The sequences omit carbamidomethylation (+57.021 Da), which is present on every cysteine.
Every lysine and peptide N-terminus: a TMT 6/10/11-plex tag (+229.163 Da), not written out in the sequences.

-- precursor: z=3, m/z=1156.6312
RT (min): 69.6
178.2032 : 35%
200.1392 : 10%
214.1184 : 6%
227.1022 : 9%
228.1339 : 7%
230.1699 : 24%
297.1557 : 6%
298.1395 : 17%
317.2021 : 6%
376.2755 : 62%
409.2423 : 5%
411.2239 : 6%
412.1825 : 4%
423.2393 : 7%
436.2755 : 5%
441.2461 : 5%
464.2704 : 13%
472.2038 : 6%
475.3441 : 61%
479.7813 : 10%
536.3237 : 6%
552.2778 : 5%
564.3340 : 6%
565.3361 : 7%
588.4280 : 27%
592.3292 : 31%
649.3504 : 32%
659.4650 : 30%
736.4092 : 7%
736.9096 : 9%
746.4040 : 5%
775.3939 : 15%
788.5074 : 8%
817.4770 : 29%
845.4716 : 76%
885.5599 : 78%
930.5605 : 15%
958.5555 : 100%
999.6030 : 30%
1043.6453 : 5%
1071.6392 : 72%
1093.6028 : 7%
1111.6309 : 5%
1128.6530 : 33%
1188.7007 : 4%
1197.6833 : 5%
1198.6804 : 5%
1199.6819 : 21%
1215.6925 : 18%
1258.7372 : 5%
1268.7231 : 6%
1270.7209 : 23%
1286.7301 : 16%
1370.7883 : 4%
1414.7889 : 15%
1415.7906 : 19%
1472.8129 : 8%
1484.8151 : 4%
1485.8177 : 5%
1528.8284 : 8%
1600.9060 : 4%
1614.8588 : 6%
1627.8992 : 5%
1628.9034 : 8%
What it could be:
- SFQGPVLIGSAQGGVNIEDVAAENPEAIVK | 99%
Mods: only the fixed ones; Formula: C148[13C]8H253N37[15N]2O49; Intensity explained: 87%; Stretches of unproven order: N16-E18, D19-V20, A22-E23
Fragment annotation:
| m/z | ion |
|---|---|
| 200.14 | internal-NI-28 |
| 214.12 | internal-VN |
| 227.10 | internal-PE |
| 228.13 | internal-NI |
| 230.17 | cleaved tag |
| 298.14 | internal-PEA |
| 317.20 | b(1) |
| 376.28 | y(1) |
| 411.22 | internal-PEAI |
| 412.18 | internal-AENP |
| 436.28 | a(2) |
| 464.27 | b(2) |
| 472.20 | internal-NIED |
| 475.34 | y(2) |
| 564.33 | a(3) |
| 588.43 | y(3) |
| 592.33 | b(3) |
| 649.35 | b(4) |
| 659.47 | y(4) |
| 746.40 | b(5) |
| 788.51 | y(5) |
| 817.48 | a(6) |
| 845.47 | b(6) |
| 885.56 | y(6) |
| 930.56 | a(7) |
| 958.56 | b(7) |
| 999.60 | y(7) |
| 1043.65 | a(8) |
| 1071.64 | b(8) |
| 1111.63 | b(9)-17 |
| 1128.65 | b(9) |
| 1197.68 | b(10)-18 |
| 1198.68 | b(10)-18 13C |
| 1199.68 | y(9) |
| 1215.69 | b(10) |
| 1258.74 | a(11) |
| 1268.72 | b(11)-18 |
| 1270.72 | y(10) |
| 1286.73 | b(11) |
| 1414.79 | b(12) |
| 1415.79 | b(12) 13C |
| 1484.82 | y(12) |
| 1485.82 | y(12) 13C |
| 1528.83 | b(14) |
| 1627.90 | b(15) |
| 1628.90 | b(15) 13C |

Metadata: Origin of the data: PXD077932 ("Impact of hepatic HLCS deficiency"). Derived from Mus musculus. Experimental condition: run type: fraction series; material: liver; genotype: Hlcs floxed; time: 24 h fasted; tmt mix: eGFP-injected control and iCre-injected Hlcs liver knockout; fraction: 4. The proteins underwent trypsin digestion. Run on Orbitrap Fusion Lumos, fragmented with HCD.